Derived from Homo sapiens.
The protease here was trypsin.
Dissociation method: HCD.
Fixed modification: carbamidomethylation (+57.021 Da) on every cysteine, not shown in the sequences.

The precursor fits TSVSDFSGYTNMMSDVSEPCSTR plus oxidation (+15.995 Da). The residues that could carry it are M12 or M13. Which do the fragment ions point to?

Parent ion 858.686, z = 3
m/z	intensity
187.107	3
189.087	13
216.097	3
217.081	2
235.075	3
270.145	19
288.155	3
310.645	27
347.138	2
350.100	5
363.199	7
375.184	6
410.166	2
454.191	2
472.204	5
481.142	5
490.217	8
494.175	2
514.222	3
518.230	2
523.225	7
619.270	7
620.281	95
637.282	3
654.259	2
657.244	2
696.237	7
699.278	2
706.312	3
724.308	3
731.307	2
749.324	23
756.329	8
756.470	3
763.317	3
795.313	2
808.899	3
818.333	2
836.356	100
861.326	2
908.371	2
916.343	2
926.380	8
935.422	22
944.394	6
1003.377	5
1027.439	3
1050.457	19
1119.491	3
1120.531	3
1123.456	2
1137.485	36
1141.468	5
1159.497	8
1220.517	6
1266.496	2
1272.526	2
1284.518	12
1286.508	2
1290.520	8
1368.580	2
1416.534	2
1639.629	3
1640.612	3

When tested against y11 at 1284.518 and b12 at 1290.520, the placement at M13 holds and the placement at M12 does not. With the modification at M13, the peptide reads TSVSDFSGYTNMM(ox)SDVSEPCSTR.

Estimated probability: 0.99
Annotation: 363.20 (y3) | 523.23 (y4) | 620.28 (y5) | 310.65 (y5^2) | 749.32 (y6) | 836.36 (y7) | 935.42 (y8) | 1050.46 (y9) | 1137.49 (y10) | 1284.52 (y11) | 189.09 (b2) | 288.16 (b3) | 375.18 (b4) | 490.22 (b5) | 637.28 (b6) | 724.31 (b7) | 944.39 (b9) | 1159.50 (b11) | 1290.52 (b12) | 1639.63 (b15) | 731.31 (y6-18) | 818.33 (y7-18) | 410.17 (y7-17^2) | 1119.49 (y10-18) | 1220.52 (y11-64) | 1266.50 (y11-18) | 699.28 (y12-18^2) | 270.15 (b3-18) | 472.20 (b5-18) | 619.27 (b6-18) | 706.31 (b7-18) | 763.32 (b8-18) | 926.38 (b9-18) | 1027.44 (b10-18) | 1141.47 (b11-18) | 1272.53 (b12-18) | 187.11 (int. SV) | 216.10 (int. TN) | 217.08 (int. SE) | 235.08 (int. M(ox)S) | 347.14 (int. TNM) | 350.10 (int. M(ox)SD) | 481.14 (int. MM(ox)SD) | 494.18 (int. TNMM(ox))